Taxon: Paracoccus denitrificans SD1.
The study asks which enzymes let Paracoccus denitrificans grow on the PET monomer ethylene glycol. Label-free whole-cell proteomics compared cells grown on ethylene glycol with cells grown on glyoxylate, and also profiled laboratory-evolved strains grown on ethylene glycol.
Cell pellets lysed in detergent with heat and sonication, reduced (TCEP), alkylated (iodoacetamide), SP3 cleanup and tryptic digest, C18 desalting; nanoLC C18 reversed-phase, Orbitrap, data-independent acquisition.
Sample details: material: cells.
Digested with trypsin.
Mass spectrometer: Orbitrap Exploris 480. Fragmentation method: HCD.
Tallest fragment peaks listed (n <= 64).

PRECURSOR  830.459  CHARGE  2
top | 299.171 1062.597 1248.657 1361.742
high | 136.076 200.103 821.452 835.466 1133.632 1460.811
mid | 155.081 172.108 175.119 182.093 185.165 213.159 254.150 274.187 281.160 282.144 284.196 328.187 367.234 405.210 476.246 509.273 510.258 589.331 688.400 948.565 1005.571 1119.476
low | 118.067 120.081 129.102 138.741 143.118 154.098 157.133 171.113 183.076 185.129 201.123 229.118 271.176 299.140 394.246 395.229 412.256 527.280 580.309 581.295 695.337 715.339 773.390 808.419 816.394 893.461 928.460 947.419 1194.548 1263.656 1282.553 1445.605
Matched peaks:
y1 +R	175.119
y3 +TE	405.210
y4 +A	476.246
y5 +L	589.331
y6 +V	688.400
y7 +F	835.466
y9 +GL	1005.571
y10 +G	1062.597
y11 +A	1133.632
y12 +D	1248.657
y13 +L	1361.742
y14 +V	1460.811
b2 +QA	200.103
b3 +V	299.171
b4 +L	412.256
b5 +D	527.280
b2-H2O	182.093
b2-NH3	183.076
b3-H2O	281.160
b3-NH3	282.144
b4-H2O	394.246
b4-NH3	395.229
b5-H2O	509.273
b5-NH3	510.258
b6-H2O	580.309
b6-NH3	581.295
b8-NH3	695.337
b9-NH3	808.419
a2	172.108
a3	271.176
p-H2O²⁺	821.452
internal AV-CO	143.118
internal LA-CO	157.133
internal AV	171.113
internal LA	185.129
internal VL-CO	185.165
internal LD-CO	201.123
internal VL	213.159
internal LD	229.118
internal AVL	284.196
internal VLD	328.187
imm(F)	120.081
Top hit: QAVLDAGGLFVLATER
Conf.: 0.99
Modifications: none; Calculated monoisotopic mass: 1658.8992 Da; Explained intensity: 83%; Backbone bonds with an ion: 12 of 15; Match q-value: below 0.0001; Species: Paracoccus denitrificans; Measured neutral mass: 1658.903 Da; Residues the ladder does not order: Q1-A2, G8-L9, T14-E15